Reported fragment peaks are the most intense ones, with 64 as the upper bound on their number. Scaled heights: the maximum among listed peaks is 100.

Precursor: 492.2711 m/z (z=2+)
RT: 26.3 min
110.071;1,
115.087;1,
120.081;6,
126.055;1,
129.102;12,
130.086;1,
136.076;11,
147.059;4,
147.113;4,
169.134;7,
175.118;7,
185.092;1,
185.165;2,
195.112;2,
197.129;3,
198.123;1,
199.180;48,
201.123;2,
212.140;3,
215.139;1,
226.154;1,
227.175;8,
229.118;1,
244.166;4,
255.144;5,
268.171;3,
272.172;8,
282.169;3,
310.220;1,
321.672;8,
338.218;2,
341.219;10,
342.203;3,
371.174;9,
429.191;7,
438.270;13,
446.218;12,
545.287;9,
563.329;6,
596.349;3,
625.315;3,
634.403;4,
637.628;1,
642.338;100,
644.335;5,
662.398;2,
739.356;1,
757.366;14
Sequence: IIDPVC[Propionamide]PR
ID confidence: strong
PTMs: propionamide on C6
Chemical formula: C43H74N12O12S
Monoisotopic mass: 982.5270 Da
Precursor mass error: +0.7 ppm
Matched intensity: 70%
Bond coverage: 6 of 7
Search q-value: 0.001
Observed mass: 982.528 Da
Peaks accounted for:
110.071;1 (n/a),
115.087;1 (n/a),
120.081;6 (n/a),
126.055;1 (n/a),
129.102;12 (n/a),
130.086;1 (n/a),
136.076;11 (n/a),
147.059;4 (n/a),
147.113;4 (n/a),
169.134;7 (internal PV-CO),
175.118;7 (y1),
185.092;1 (n/a),
185.165;2 (n/a),
195.112;2 (n/a),
197.129;3 (internal PV),
198.123;1 (n/a),
199.180;48 (a2),
201.123;2 (internal ID-CO),
212.140;3 (n/a),
215.139;1 (n/a),
226.154;1 (n/a),
227.175;8 (b2),
229.118;1 (internal ID),
244.166;4 (n/a),
255.144;5 (y2-NH3),
268.171;3 (n/a),
272.172;8 (y2),
282.169;3 (n/a),
310.220;1 (n/a),
321.672;8 (y5 2+),
338.218;2 (n/a),
341.219;10 (n/a),
342.203;3 (b3),
371.174;9 (internal PVC[Propionamide]),
429.191;7 (y3-NH3),
438.270;13 (n/a),
446.218;12 (y3),
545.287;9 (y4),
563.329;6 (n/a),
596.349;3 (n/a),
625.315;3 (y5-NH3),
634.403;4 (n/a),
637.628;1 (n/a),
642.338;100 (y5),
644.335;5 (n/a),
662.398;2 (n/a),
739.356;1 (y6-H2O),
757.366;14 (y6)

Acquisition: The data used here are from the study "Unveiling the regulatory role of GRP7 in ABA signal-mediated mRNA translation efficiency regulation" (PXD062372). Organism(s): Arabidopsis thaliana. Sample details: material: seedlings, 3 days old; strain: Col-0; genotype: pACTIN2::FLAG-eL18y transgenic; extract: anti-FLAG immunoprecipitate; method: in-gel digest, nanoLC-MS/MS Q Exactive. Digestion: trypsin. Note that fragmentation was by HCD.